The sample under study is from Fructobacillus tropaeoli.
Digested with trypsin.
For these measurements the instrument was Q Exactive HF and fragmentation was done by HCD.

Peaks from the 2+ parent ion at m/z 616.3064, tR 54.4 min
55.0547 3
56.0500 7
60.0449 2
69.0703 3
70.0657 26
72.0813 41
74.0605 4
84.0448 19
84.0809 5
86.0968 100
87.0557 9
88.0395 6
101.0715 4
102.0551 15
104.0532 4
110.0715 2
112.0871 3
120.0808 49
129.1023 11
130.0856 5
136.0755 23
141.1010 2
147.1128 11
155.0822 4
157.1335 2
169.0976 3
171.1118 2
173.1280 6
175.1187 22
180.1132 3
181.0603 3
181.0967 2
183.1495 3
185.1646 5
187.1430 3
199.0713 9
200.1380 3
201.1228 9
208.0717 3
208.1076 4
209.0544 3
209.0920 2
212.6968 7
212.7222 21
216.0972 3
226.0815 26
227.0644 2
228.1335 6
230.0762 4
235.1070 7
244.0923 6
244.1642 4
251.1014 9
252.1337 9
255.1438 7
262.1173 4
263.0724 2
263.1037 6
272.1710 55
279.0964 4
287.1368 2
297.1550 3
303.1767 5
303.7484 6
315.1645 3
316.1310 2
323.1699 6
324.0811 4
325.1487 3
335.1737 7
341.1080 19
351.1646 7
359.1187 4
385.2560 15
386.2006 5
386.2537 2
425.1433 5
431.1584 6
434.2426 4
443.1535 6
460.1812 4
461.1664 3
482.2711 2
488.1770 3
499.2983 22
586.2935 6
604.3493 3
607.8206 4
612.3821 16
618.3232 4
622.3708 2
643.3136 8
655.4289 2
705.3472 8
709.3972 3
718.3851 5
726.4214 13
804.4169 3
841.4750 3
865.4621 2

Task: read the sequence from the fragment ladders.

The uncharged mass of the precursor at m/z 616.3064 (2+) is 1230.598 Da.

y series, C-terminal end first, starting from the mass of water plus a proton (19.018):
y1 175.1187: +156.1009 = R
y2 272.1710: +97.0523 = P
y3 385.2560: +113.0850 = L/I
y4 499.2983: +114.0423 = N
y5 612.3821: +113.0838 = L/I
y6 726.4214: +114.0393 = N
Difference between MH+ and the last y ion: 505.18 = residues left unassigned

b ions: N-terminus first, starting mass one proton (1.007):
b2 244.0923: +243.0850 = a gap, perhaps D + Q, or E + N, or G + W
b3 359.1187: +115.0264 = D

Given the precursor mass, the b ion at 359.1187 and the y ion at 726.4214 break bonds that are 147.07 apart: F

Putting the steps together: <gap 243.0850>DFNLNLPR. This is not a full sequence. Leu and Ile weigh the same, so both are written L.

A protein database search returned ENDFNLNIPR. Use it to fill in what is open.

EN weighs 243.086, for the gap of 243.0850.
Total: 1230.599 Da calculated, 1230.598 Da from the precursor.

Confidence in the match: 0.99
Fragment matches: {"175.1187": "y1", "272.1710": "y2", "385.2560": "y3", "499.2983": "y4", "612.3821": "y5", "726.4214": "y6", "244.0923": "b2", "359.1187": "b3", "255.1438": "y2-NH3", "482.2711": "y4-NH3", "709.3972": "y6-NH3", "226.0815": "b2-H2O", "227.0644": "b2-NH3", "341.1080": "b3-H2O", "488.1770": "b4-H2O", "102.0551": "a1", "216.0972": "a2", "200.1380": "int. NL-CO", "228.1335": "int. NL", "230.0762": "int. ND", "235.1070": "int. DF-CO", "262.1173": "int. FN", "263.1037": "int. DF", "70.0657": "immonium P", "84.0448": "immonium E-H2O", "86.0968": "immonium L/I", "87.0557": "immonium N", "88.0395": "immonium D", "112.0871": "immonium R-NH3", "120.0808": "immonium F"}